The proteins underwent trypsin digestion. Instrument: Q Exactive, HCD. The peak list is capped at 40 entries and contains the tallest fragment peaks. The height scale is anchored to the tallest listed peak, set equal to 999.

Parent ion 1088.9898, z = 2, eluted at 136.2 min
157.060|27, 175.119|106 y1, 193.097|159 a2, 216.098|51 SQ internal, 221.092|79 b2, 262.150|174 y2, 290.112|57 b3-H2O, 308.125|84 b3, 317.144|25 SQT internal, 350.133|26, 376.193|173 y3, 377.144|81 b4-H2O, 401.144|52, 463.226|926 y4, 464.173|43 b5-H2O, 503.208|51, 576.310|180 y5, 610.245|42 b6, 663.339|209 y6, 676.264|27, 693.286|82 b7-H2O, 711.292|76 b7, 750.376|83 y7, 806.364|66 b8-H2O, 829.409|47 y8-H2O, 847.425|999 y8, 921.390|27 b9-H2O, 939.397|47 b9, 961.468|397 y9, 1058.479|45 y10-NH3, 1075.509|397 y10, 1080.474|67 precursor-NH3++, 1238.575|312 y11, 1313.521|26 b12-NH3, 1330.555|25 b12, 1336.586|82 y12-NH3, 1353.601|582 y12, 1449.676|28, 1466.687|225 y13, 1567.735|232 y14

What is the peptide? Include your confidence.
GYSSSQTLDYNNPSSISNSR
ID confidence: confident

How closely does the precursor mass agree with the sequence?
The deviation from the calculated m/z of 1088.9907 is -0.8 ppm.

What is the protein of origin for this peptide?
Lipase domain-containing protein (TRIADDRAFT_57870, B3S1S7, Trichoplax adhaerens), residues 39 to 58.

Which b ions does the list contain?
b2, b3, b6, b7, b9 and b12.